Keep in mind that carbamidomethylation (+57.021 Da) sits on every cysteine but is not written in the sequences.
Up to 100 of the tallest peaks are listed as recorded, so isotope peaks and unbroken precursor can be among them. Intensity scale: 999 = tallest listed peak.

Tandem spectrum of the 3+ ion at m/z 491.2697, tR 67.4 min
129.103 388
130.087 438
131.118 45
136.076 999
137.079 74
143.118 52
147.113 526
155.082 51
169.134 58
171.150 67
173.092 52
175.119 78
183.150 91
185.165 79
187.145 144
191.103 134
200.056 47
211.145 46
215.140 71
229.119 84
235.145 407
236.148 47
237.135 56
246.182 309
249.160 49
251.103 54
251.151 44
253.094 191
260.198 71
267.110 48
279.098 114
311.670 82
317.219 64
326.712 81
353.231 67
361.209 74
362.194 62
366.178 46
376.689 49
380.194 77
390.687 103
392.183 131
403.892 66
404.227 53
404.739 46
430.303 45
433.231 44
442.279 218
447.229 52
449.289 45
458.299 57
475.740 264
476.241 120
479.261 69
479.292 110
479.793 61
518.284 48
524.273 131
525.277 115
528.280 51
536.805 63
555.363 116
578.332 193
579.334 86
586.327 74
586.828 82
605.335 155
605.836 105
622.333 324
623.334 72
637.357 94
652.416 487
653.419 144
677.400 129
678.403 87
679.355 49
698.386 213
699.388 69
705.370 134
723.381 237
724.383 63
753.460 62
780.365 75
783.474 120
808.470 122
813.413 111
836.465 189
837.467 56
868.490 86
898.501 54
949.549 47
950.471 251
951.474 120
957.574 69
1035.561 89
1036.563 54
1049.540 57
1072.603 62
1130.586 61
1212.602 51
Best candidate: YVHDLREELGIK
How sure: 0.99
Molecular formula: C66H106N18O20
Mass error: +2.8 ppm
Matched intensity: 33%
Protein match: Putative alkyl hydroperoxide reductase F subunit (trxB, D5RDF1)
Taxon: Fusobacterium nucleatum
Measured neutral mass: 1470.787 Da
Order not fixed by the main ion series: Y1-V2, L5-E8
Peak assignments:
147.113	y1
260.198	y2
317.219	y3
430.303	y4
957.574	y8
479.292	y8(2+)
1072.603	y9
536.805	y9(2+)
605.335	y10(2+)
403.892	y10(3+)
1212.602	b10
129.103	y1-H2O
130.087	y1-NH3
235.145	a2
366.178	int(HDL)
528.280	int(LREE)
136.076	immonium Y
137.079	immonium Y 13C
236.148	a2 13C
404.227	y10(3+) 13C
479.793	y8(2+) 13C
605.836	y10(2+) 13C

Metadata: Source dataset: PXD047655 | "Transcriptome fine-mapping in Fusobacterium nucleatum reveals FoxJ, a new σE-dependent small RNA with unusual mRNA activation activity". The sample was sourced from Fusobacterium nucleatum subsp. nucleatum ATCC 23726. Sample conditions: strain: ATCC 23726; material: cells; genome: NZ_CP028109.1. The peptides come from proteins digested with trypsin. MS instrument: Orbitrap Fusion | fragmentation: HCD.